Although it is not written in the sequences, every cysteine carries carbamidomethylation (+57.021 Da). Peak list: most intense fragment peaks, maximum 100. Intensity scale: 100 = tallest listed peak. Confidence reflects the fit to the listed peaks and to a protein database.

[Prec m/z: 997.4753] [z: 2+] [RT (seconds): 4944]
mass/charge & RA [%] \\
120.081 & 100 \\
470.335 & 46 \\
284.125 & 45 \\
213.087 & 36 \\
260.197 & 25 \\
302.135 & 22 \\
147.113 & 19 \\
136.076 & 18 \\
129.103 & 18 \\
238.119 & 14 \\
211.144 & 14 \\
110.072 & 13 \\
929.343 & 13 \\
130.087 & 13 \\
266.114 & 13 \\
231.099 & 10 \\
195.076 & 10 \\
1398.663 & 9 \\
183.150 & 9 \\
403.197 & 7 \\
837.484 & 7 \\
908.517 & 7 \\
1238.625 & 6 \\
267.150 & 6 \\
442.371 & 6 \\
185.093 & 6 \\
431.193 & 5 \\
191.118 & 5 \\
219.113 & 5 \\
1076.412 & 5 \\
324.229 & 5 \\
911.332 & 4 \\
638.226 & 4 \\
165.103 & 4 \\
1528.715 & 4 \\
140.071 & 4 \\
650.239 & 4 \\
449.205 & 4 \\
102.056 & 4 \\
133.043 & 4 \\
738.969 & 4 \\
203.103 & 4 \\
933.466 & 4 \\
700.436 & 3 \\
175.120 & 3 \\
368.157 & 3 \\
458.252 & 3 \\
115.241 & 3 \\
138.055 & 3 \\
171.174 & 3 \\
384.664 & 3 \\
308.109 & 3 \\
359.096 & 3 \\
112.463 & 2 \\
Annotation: a1 102.06; immonium H 110.07; immonium F 120.08; y1-18 129.10; y1-17 130.09; immonium C(cam) 133.04; y1 147.11; int. PL-28 183.15; int. AF-28 191.12; a2 203.10; int. PL 211.14; b2-18 213.09; int. AF 219.11; b2 231.10; y2 260.20; b3-18 284.13; b3 302.14; int. FC 308.11; int. PLL 324.23; int. HTE 368.16; b4-18 431.19; b4 449.21; y4 470.34; y6 700.44; y7 837.48; y8 908.52; y11 1238.63; y12 1398.66; y13-17 1528.72
Possible sequences:
#1 ETAFFCTNDAHTEPLLK (99%)
Modifications: only the fixed ones | Chemical formula: C88H132N22O29S | Monoisotopic mass: 1992.9251 Da | Precursor error: +5.5 ppm | Neutral mass: 1992.936 Da | Residues the ladder does not order: E1-T2, T7-D9, T12-E13, P14-L15

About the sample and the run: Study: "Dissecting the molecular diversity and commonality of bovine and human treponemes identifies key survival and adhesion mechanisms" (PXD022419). Experimental condition: organism: Treponema sp. T19; material: cell pellet. Protease for the digest: trypsin. Mass spectrometer: Q Exactive.